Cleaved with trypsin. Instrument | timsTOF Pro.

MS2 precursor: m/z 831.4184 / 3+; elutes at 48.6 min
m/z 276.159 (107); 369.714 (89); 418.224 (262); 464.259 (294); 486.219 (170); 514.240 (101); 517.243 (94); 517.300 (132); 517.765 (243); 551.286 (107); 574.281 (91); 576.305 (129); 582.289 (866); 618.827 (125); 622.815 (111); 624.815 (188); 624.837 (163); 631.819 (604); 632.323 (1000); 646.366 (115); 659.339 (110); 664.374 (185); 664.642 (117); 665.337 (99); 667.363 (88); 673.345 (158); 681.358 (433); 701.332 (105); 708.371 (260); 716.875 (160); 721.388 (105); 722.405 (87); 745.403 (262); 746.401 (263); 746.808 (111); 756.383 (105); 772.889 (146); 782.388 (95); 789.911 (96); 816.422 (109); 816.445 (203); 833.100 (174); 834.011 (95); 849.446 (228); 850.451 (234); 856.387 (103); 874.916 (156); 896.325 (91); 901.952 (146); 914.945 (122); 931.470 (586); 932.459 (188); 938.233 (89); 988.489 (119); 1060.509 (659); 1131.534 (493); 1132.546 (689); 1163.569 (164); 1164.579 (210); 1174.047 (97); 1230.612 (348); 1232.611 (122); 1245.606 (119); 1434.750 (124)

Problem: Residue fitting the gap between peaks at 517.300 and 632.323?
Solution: The residue mass of aspartate (D) is 115.027, which matches the gap of 115.023.

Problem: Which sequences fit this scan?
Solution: LHNVSLGQGQEVVAEDALDVAAEK (confidence 0.99)

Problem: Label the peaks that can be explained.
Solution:
- y2, 276.16
- y4, 418.22
- b4, 464.26
- y5, 517.30
- b10++, 517.77
- b5, 551.29
- b11++, 582.29
- b12-H2O++, 622.82
- b12++, 631.82
- y6, 632.32
- b6-H2O, 646.37
- b6, 664.37
- y13++, 665.34
- b13++, 681.36
- b14-NH3++, 708.37
- b14++, 716.88
- b7, 721.39
- y7, 745.40
- b15-NH3++, 772.89
- y8, 816.45
- b8, 849.45
- b8 isotope, 850.45
- y18++, 914.95
- y9, 931.47
- b19++, 988.49
- y10, 1060.51
- y11, 1131.53
- y11 isotope, 1132.55
- b11, 1163.57
- b23-H2O++, 1164.58
- y12, 1230.61
- b12-NH3, 1245.61

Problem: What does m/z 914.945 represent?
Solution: You are looking at y18++ at m/z 914.945, which corresponds to the last 18 residues (GQGQEVVAEDALDVAAEK), charge 2+.

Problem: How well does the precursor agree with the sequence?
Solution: The calculated value is m/z 831.4258, and the resulting error is -8.9 ppm.